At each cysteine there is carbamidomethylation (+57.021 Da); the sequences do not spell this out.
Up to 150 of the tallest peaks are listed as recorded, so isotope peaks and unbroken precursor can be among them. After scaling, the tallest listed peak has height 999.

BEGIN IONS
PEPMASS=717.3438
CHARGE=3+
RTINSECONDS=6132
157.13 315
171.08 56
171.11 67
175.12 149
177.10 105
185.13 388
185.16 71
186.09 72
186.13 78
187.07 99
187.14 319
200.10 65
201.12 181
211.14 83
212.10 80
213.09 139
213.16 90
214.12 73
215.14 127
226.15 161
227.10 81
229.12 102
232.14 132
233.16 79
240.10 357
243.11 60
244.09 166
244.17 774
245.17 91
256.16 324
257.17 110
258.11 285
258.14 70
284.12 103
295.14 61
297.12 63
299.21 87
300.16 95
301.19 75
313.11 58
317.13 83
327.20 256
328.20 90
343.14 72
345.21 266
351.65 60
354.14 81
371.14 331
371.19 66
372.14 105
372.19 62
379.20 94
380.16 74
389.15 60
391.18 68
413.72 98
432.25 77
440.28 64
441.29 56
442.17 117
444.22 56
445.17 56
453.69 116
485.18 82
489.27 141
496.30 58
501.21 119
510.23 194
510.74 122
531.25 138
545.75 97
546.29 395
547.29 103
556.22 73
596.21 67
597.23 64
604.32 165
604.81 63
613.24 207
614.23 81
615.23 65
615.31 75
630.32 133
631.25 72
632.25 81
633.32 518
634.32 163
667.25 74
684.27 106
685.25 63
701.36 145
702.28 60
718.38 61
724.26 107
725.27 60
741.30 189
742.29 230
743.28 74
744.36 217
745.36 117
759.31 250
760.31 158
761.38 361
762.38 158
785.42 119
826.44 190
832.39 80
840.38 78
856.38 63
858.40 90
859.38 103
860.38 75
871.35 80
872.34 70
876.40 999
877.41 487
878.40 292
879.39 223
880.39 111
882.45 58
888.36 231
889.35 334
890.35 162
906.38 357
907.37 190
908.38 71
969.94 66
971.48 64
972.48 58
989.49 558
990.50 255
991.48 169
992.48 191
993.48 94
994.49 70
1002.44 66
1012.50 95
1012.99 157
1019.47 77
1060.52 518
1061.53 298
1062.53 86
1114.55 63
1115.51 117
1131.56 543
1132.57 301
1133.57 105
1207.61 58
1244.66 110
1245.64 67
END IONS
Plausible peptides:
1. EQMANGAGFIAALDQSGGSTPK 99%
Modified residues: none; Calculated monoisotopic mass: 2149.0110 Da; Mass error: -0.7 ppm; Matched intensity: 66%; Protein's organism: Ruegeria pomeroyi; Stretches of unproven order: E1-Q2, A4-G6, P21-K22
Peaks accounted for:
- int IA-CO, 157.13
- int IA, 185.13
- int AN, 186.09
- int IA isotope, 186.13
- int LD-CO, 201.12
- y2-H2O+, 226.15
- int LD, 229.12
- b2-H2O+, 240.10
- int ANG, 243.11
- int DQ, 244.09
- y2+, 244.17
- y2+ isotope, 245.17
- int IAA, 256.16
- int IAA isotope, 257.17
- b2+, 258.11
- int ALD, 300.16
- int MAN, 317.13
- y3-H2O+, 327.20
- y3-H2O+ isotope, 328.20
- y3+, 345.21
- b3-H2O+, 371.14
- int AALD, 371.19
- b3-H2O+ isotope, 372.14
- y8-H2O++, 372.19
- b3+, 389.15
- y4+, 432.25
- b4-H2O+, 442.17
- y5+, 489.27
- y6+, 546.29
- y6+ isotope, 547.29
- b5-H2O+, 556.22
- b6-H2O+, 613.24
- b6-NH3+, 614.23
- b6-NH3+ isotope, 615.23
- y7-H2O+, 615.31
- b6+, 631.25
- y7+, 633.32
- y7+ isotope, 634.32
- b7-H2O+, 684.27
- b7-NH3+, 685.25
- b7+, 702.28
- b8-H2O+, 741.30
- b8-NH3+, 742.29
- y8-NH3+, 744.36
- y8-NH3+ isotope, 745.36
- b8+, 759.31
- b8+ isotope, 760.31
- y8+, 761.38
- y9-H2O+, 858.40
- y9-NH3+, 859.38
- y9-NH3+ isotope, 860.38
- y9+, 876.40
- y9+ isotope, 877.41
- b9-H2O+, 888.36
- b9-NH3+, 889.35
- b9-NH3+ isotope, 890.35
- b9+, 906.38
- b9+ isotope, 907.37
- b9+ 2nd isotope, 908.38
- y10-H2O+, 971.48
- y10-H2O+ isotope, 972.48
- y10+, 989.49
- y10+ isotope, 990.50
- b10-NH3+, 1002.44
- b10+, 1019.47
- y11+, 1060.52
- y11+ isotope, 1061.53
- y11+ 2nd isotope, 1062.53
- y12-NH3+, 1114.55
- y12+, 1131.56
- y12+ isotope, 1132.57
- y12+ 2nd isotope, 1133.57
- y13+, 1244.66

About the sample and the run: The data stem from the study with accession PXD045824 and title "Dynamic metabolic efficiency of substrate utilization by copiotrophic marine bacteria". Organisms in this study: Alteromonas macleodii and Ruegeria pomeroyi DSS-3. The sample: strain: DSS-3; material: cells; medium: acetate. Peptides were produced with trypsin as the protease. Instrument of acquisition: Orbitrap Fusion.